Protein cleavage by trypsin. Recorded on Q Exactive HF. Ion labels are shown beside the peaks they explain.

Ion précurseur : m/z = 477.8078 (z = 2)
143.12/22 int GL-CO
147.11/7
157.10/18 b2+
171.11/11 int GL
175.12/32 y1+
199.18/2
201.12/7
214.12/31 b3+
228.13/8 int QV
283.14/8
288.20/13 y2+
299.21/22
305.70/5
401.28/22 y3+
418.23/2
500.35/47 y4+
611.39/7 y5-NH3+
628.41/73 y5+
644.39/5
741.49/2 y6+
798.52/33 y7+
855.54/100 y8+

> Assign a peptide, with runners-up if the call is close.
VGGLQVILR (confidence 99%)

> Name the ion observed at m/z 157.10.
Peak m/z 157.10 -> b2+: the first 2 residues (VG), charge 1+.

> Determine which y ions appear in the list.
y1, y2, y3, y4, y5, y6, y7 and y8.

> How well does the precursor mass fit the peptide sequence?
Calculated m/z 477.8084 implies an error of -1.2 ppm.

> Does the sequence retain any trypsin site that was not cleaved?
None.